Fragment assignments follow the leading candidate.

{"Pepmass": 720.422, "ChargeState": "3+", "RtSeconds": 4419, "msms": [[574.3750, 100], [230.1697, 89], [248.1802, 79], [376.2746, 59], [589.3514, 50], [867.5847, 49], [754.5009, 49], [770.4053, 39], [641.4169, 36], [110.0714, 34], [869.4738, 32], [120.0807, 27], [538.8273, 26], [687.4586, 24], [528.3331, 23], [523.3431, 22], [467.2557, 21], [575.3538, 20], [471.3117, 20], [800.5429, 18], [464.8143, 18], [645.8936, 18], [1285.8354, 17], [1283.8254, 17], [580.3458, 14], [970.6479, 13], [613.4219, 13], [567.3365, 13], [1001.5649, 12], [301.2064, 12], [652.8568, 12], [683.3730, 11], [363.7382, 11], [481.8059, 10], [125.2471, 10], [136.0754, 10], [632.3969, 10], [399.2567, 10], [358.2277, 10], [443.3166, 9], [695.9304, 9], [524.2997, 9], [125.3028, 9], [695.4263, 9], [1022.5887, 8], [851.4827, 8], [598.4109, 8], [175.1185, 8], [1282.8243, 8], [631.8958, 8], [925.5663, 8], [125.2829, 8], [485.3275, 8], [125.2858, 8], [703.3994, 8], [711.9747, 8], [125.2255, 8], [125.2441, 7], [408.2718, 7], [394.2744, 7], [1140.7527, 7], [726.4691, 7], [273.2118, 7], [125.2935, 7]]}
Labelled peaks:
intact tag: 230.1697
y1: 376.2746
b6++: 589.3514
y4: 770.4053
y5: 869.4738
imm(F): 120.0807
b5++: 538.8273
y2: 523.3431
b7++: 645.8936
b6-H2O++: 580.3458
y3: 683.3730
b4++: 481.8059
b8++ 13C: 695.9304
b8++: 695.4263
b3++: 408.2718
Sequence: [+229.1629]-EK[+229.1629]VFNTIVSC[+57.0215]FK[+229.1629] [secure]
Mods: a TMT 6/10/11-plex tag on the N-terminus, a TMT 6/10/11-plex tag on K2, carbamidomethylation on C10 and a TMT 6/10/11-plex tag on K12 | Monoisotopic mass: 2158.2429 Da | Bond coverage: 9 of 11 | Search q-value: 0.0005 | Taxon: Gadus morhua
Further peaks fit a co-eluting peptide: [+229.1629]-AGLGILLPTK[+229.1629], 2+, precursor 720.98. Ions: b2 358.2277, b3 471.3117, b4 528.3331, y3 574.3750, b5 641.4169, y4 687.4586, b6 754.5009, y5 800.5429, b7 867.5847, y7 970.6479, y9 1140.7527

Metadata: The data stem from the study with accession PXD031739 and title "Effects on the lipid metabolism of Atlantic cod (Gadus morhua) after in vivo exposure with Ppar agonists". The sample was prepared from Gadus morhua. Sample conditions: material: liver. The digest was prepared with trypsin. MS instrument: Q Exactive | fragmentation: HCD.